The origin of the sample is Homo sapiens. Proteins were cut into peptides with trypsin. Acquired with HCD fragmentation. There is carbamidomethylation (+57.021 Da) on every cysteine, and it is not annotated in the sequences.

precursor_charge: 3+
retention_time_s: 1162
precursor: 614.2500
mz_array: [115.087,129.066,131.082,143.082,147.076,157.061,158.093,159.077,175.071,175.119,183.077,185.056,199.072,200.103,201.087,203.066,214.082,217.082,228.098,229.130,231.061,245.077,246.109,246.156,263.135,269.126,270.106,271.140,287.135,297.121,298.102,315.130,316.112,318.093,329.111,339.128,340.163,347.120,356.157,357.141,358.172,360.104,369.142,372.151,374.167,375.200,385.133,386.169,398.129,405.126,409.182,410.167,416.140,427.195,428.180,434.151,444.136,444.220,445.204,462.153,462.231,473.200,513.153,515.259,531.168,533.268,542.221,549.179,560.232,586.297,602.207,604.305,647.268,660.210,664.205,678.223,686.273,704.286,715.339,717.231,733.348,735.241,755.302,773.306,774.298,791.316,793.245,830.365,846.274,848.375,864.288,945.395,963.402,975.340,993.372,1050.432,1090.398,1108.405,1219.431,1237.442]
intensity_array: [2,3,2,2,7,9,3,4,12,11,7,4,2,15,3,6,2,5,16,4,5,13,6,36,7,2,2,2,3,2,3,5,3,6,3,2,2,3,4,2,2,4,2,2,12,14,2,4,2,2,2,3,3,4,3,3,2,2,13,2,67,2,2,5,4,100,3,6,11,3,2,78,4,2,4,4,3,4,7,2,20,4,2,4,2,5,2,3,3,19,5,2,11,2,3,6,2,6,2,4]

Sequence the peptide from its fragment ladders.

Precursor record: m/z 614.2500 | charge 3+ | neutral mass 1839.728 Da.

y ions read from the C-terminal end; the starting point is water plus a proton (19.018):
y1 175.119: +156.101 = R
y2 246.156: +71.037 = A
y3 375.200: +129.044 = E
y4 462.231: +87.031 = S
y5 533.268: +71.037 = A
y6 604.305: +71.037 = A
y7 733.348: +129.043 = E
y8 848.375: +115.027 = D
y9 963.402: +115.027 = D
y10 1050.432: +87.030 = S
Step from the last y ion to MH+: 790.30 = a gap, left open

b series (read from the N-terminus; start 1.007, a proton):
b2 175.071: +174.064 = a gap consistent with S + S
b3 246.109: +71.038 = A
b4 374.167: +128.058 = Q
b5 445.204: +71.037 = A
b6 560.232: +115.028 = D
b7 647.268: +87.036 = S
b8 704.286: +57.018 = G
b9 791.316: +87.030 = S
b11 993.372: +202.056 = a gap (could be D + S, in either order)
b12 1108.405: +115.033 = D
b13 1237.442: +129.037 = E

Combined: <gap 174.064>AQADSGSSDDEAASEAR. These steps give only the mass of each gap.

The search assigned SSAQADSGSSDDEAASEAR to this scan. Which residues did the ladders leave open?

- SS: calculated 174.064, observed 174.064
Peptide mass: 1839.735 Da (calculated).

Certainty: 0.90
Assignments:
int(AA-CO) 115.087
int(SA-CO) 131.082
int(AA) 143.082
a2 147.076
b2-H2O 157.061
y1-NH3 158.093
int(SA) 159.077
b2 175.071
y1 175.119
int(EA-H2O) 183.077
int(DS-H2O) 185.056
int(SE-H2O) 199.072
int(AQ) 200.103
int(EA) 201.087
int(DS) 203.066
int(SE) 217.082
b3-H2O 228.098
y2-NH3 229.130
int(DD) 231.061
int(DE) 245.077
b3 246.109
y2 246.156
int(SAQ-H2O) 269.126
int(AQA) 271.140
int(SAQ) 287.135
int(DEA-H2O) 298.102
int(QAD) 315.130
int(DEA) 316.112
int(SDD) 318.093
int(DSGS) 347.120
b4-H2O 356.157
b4-NH3 357.141
y3-NH3 358.172
int(DDE) 360.104
b4 374.167
y3 375.200
int(AQAD) 386.169
int(SSDD) 405.126
b5-H2O 427.195
b5-NH3 428.180
y4-H2O 444.220
b5 445.204
y4 462.231
y9-H2O^2+ 473.200
y5-H2O 515.259
y5 533.268
b6-H2O 542.221
b6 560.232
y6-H2O 586.297
y6 604.305
b7 647.268
b8-H2O 686.273
b8 704.286
y7-H2O 715.339
y7 733.348
b9-H2O 773.306
b9-NH3 774.298
b9 791.316
y8-H2O 830.365
y8 848.375
y9-H2O 945.395
y9 963.402
b11 993.372
y10 1050.432
b12-H2O 1090.398
b12 1108.405
b13-H2O 1219.431
b13 1237.442